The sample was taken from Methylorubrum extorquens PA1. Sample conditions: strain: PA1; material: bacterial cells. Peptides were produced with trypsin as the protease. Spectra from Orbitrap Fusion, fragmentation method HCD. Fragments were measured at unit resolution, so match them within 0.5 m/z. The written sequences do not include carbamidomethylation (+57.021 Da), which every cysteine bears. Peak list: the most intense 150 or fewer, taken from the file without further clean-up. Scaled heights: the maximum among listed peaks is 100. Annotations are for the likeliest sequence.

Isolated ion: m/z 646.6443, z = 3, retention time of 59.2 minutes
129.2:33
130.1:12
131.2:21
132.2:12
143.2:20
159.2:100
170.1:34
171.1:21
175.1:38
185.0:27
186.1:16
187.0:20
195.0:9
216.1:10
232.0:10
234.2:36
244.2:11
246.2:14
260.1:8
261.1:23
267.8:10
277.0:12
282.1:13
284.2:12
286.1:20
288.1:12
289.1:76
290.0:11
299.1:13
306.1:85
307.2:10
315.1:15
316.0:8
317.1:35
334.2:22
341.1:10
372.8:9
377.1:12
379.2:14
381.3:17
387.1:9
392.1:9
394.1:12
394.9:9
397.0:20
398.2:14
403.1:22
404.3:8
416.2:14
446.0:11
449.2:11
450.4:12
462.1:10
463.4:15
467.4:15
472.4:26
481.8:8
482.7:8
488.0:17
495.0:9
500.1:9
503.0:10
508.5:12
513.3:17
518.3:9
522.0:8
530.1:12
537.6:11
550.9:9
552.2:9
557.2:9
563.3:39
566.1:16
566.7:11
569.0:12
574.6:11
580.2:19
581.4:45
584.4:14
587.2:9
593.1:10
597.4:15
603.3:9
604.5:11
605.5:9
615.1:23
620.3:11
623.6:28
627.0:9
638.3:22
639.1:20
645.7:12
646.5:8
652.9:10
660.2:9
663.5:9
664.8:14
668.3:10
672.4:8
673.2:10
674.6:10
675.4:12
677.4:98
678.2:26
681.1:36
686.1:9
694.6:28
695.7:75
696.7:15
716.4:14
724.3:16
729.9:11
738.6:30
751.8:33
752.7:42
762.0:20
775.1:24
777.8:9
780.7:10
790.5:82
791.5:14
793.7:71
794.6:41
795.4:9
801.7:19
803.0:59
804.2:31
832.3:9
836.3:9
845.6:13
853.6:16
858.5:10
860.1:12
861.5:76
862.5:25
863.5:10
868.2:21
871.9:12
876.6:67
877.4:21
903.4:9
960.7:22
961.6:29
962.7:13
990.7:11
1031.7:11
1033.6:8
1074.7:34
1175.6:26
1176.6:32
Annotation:
159.2 → immonium W
175.1 → y1
334.2 → b2
463.4 → b3
563.3 → y4
677.4 → y5
678.2 → y5 isotope
681.1 → y12++
738.6 → y13++
790.5 → y6
791.5 → y6 isotope
803.0 → y14++
861.5 → y7
862.5 → y7 isotope
876.6 → y15++
1074.7 → y9
1175.6 → y10
Candidate sequences: {"WFEDGKTNVALNCIDR": 0.99}
PTMs: only the fixed ones | Chemical formula: C84H128N24O27S | Share of listed intensity explained: 26% | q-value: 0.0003 | Neutral mass: 1936.911 Da | Order not shown by the fragments: G5-K6, N8-V9, C13-D15